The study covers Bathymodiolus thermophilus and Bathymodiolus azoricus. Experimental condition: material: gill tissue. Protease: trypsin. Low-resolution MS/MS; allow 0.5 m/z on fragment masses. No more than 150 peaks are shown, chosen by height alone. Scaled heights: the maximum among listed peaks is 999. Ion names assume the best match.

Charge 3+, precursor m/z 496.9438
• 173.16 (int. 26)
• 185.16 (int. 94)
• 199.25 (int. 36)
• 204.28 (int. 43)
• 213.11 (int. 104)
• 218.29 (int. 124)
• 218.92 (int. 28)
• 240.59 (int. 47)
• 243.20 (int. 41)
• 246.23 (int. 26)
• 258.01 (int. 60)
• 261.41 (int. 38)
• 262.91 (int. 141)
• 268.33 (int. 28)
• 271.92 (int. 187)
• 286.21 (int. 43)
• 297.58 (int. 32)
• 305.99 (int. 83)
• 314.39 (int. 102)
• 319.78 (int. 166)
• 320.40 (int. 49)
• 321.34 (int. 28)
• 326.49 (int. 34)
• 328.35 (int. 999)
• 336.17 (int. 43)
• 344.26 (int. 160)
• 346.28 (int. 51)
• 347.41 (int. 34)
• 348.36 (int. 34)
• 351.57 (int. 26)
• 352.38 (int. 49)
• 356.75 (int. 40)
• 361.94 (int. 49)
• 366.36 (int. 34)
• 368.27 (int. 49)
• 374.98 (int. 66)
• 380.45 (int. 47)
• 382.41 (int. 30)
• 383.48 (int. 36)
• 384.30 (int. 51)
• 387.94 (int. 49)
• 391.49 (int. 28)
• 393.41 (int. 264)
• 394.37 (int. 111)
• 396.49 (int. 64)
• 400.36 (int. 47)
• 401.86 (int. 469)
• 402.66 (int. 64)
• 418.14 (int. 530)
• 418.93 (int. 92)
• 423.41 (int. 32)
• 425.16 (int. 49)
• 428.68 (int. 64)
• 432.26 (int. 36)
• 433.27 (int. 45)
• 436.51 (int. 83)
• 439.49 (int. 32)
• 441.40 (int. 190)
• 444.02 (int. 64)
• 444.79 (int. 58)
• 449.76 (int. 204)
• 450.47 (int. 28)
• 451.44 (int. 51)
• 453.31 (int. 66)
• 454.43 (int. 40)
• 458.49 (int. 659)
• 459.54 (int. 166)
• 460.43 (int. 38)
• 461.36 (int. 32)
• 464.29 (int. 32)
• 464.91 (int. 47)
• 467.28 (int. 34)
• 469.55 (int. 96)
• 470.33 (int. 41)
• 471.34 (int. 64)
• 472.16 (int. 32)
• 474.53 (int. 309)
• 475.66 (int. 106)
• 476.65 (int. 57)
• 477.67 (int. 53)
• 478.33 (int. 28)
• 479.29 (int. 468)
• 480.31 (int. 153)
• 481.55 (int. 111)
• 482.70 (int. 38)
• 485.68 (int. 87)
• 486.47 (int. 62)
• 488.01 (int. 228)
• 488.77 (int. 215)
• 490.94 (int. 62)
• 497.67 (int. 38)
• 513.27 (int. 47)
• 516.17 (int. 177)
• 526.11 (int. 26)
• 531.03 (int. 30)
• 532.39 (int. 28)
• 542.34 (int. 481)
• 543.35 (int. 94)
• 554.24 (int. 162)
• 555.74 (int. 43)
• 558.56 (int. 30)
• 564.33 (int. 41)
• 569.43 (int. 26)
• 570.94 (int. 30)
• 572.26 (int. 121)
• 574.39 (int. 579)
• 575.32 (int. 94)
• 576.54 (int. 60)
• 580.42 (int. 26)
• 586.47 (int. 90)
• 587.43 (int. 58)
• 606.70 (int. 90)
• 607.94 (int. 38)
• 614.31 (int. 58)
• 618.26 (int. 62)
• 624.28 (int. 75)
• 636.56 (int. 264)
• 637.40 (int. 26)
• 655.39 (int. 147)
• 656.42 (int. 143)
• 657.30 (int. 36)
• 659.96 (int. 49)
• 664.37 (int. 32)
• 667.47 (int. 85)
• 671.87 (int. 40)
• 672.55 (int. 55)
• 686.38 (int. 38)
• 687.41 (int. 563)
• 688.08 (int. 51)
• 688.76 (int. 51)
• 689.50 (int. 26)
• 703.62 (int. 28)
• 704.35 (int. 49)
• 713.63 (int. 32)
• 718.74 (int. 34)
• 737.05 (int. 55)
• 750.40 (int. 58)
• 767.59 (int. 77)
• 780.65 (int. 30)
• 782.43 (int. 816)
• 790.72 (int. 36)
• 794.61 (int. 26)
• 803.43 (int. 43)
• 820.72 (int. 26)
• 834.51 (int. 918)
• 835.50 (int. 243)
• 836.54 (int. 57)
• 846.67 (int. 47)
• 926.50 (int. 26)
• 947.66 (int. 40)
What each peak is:
218.29,y2
346.28,y3
574.39,y5
687.41,y6
344.26,y6^2
834.51,y7
418.14,y7^2
947.66,y8
474.53,y8^2
243.20,b2
471.34,b4
542.34,b5
271.92,b5^2
655.39,b6
328.35,b6^2
401.86,b7^2
458.49,b8^2
516.17,b9^2
572.26,b10^2
636.56,b11^2
543.35,b5 iso1
575.32,y5 iso1
835.50,y7 iso1
Rank 1: NKNNALFLDLQAK
Assignment confidence: 99%
Molecular formula: C66H109N19O20
Precursor error: -0.0 ppm
Matched intensity: 45%
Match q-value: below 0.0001